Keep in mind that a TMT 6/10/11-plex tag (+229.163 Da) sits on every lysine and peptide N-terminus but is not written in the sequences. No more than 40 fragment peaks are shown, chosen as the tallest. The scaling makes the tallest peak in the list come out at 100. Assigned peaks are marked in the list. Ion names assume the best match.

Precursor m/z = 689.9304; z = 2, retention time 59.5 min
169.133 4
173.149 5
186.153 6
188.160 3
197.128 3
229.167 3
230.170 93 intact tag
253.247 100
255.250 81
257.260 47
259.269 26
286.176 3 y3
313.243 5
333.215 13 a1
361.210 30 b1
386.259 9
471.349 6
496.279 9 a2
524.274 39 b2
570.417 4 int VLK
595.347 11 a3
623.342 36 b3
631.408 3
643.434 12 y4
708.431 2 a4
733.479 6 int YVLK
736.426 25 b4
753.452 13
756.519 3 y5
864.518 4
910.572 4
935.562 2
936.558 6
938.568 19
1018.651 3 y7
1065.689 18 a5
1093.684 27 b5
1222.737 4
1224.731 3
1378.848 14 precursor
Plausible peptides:
* MYVLKPVA [firm]
Elemental formula: C60[13C]8H113N11[15N]2O14S; Theoretical neutral mass: 1377.8460 Da; Cleavages seen: 5 of 7; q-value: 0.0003; Order not shown by the fragments: P6-A8

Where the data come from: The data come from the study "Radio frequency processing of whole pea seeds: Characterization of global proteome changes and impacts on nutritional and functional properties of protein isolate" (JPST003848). The sample was obtained from Lathyrus oleraceus subsp. oleraceus. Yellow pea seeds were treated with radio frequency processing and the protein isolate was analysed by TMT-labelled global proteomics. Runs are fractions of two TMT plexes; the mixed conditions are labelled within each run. Sample conditions: material: seed protein isolate. Digestion protease: trypsin. Data were collected on Q Exactive.